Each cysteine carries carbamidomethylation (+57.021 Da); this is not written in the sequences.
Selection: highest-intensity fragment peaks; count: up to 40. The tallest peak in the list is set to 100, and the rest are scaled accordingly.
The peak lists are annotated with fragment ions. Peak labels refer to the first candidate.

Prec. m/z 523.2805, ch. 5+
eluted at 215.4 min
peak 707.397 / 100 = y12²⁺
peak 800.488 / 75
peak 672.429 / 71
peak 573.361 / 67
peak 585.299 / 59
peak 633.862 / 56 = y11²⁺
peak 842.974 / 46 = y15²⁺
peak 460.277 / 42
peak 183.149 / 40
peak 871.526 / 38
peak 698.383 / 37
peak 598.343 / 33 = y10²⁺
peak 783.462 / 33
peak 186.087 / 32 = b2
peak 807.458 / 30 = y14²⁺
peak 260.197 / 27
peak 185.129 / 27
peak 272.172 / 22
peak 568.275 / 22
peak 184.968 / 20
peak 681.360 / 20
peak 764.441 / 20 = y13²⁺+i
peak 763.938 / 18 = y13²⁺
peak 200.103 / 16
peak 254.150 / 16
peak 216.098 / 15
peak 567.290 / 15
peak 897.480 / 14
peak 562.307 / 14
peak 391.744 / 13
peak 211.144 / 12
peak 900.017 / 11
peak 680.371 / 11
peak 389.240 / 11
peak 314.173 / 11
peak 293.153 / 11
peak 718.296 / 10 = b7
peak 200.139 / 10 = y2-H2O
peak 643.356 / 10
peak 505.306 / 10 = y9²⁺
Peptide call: GQETSTNPIASIFAWTRGLAHRAK (confidence 90%)
PTMs: none; Molecular formula: C115H182N36O34; Theoretical neutral mass: 2611.3619 Da; Explained intensity: 32%; Cleavages seen: 9 of 23; Species: Homo sapiens; Measured neutral mass: 2611.366 Da

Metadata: Sampled organism(s): Homo sapiens. Experimental condition: material: high-grade serous ovarian tumour tissue; clinical group: high-grade serous ovarian cancer. The digesting enzyme was trypsin. Fragmentation: HCD.